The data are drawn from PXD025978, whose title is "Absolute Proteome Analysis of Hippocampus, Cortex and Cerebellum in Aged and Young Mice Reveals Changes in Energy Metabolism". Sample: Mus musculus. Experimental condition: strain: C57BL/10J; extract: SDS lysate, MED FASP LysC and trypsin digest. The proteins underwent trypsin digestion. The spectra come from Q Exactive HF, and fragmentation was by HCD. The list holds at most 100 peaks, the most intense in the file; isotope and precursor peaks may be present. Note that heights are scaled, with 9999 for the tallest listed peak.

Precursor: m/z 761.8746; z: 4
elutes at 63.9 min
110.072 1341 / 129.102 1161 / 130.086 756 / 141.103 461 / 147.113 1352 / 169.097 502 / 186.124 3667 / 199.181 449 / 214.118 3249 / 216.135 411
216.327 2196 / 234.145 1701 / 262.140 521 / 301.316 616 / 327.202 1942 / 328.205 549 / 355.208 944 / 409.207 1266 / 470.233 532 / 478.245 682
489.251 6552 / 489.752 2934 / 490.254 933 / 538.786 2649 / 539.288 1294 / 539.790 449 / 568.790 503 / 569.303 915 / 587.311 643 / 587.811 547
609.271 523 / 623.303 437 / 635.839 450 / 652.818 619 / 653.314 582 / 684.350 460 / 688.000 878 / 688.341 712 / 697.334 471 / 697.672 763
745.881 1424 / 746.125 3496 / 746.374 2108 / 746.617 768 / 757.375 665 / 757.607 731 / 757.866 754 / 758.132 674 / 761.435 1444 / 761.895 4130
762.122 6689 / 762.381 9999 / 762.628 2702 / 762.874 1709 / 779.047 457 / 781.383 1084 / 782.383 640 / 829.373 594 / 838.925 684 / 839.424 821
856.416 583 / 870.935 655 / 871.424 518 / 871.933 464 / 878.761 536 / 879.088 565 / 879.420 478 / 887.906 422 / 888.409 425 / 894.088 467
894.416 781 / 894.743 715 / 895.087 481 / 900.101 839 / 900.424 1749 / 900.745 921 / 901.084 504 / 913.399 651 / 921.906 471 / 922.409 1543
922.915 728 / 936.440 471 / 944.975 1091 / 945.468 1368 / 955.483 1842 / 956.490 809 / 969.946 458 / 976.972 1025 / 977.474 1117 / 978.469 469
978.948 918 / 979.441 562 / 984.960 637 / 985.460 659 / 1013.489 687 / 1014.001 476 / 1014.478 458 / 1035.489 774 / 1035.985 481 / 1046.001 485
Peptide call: IWRRSYDVPPPPM[Oxidation]EPDHPFYSNISK - confident, 99%
Mods: oxidation on M13
Error: +1.4 ppm
Backbone bonds with an ion: 11 of 24
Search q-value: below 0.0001
Protein: Phosphoglycerate mutase 1 (Pgam1, Q9DBJ1)
Residues: 114-138
Protein's organism: Mus musculus
Observed mass: 3043.469 Da
Order taken from the database: I1-D7, P12-E14, P15-D16, P18-N22
Fragment assignments: 110.07 imm H, 129.10 y1-H2O, 130.09 y1-NH3, 147.11 y1, 216.14 y2-H2O, 234.15 y2, 409.21 internal DVPP, 478.25 y8++, 489.25 b7++, 489.75 b7++ 13C, 490.25 b7++ 13C2, 538.79 b8++, 539.29 b8++ 13C, 539.79 b8++ 13C2, 587.31 b9++, 587.81 b9++ 13C, 635.84 b10++, 652.82 y11++, 653.31 y11++ 13C, 684.35 b11++, 697.33 b17+++, 697.67 b17+++ 13C, 757.38 precursor-H2O++++, 757.61 precursor-NH3++++, 870.94 b14++, 887.91 y15++, 888.41 y15++ 13C, 900.10 b22+++, 936.44 y16++, 955.48 y8, 956.49 y8 13C, 976.97 b16++, 977.47 b16++ 13C, 984.96 y17++, 985.46 y17++ 13C